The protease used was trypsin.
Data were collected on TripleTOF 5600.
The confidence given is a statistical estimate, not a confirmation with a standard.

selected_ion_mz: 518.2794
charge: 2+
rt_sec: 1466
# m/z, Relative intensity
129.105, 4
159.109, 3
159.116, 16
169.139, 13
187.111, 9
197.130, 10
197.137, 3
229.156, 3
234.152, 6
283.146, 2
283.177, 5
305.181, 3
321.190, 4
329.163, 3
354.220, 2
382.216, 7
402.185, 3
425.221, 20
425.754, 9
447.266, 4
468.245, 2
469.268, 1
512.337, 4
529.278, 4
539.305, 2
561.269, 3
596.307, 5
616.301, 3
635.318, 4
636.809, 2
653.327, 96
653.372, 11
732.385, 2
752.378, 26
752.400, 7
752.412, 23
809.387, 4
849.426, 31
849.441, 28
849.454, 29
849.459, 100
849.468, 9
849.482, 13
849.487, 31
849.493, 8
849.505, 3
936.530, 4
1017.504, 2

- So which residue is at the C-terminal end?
  K, that is, lysine.

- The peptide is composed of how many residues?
  11 residues long.

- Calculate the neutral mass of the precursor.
  It comes to 1034.544 Da, via (m/z − 1.00728) × 2.

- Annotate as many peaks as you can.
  {"234.152": "y2 +SK", "468.245": "y4 +FS", "596.307": "y6 +GA", "653.327": "y7 +G", "752.400": "y8 +V", "849.441": "y9 +P", "425.221": "y9++", "187.111": "b2 +SV", "129.105": "y1-H2O", "635.318": "y7-H2O", "159.116": "a2", "382.216": "internal PVGGA", "529.278": "internal PVGGAF"}

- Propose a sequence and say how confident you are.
  SVPVGGAFSSK (almost certain)

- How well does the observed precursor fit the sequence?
  m/z (calc) = 518.2771; error = +4.4 ppm.

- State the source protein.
  EF-hand domain-containing protein (LOC100285177, A0A804QKR4, Zea mays), residues 396 to 406 (not unique: other genes encoding it, 5).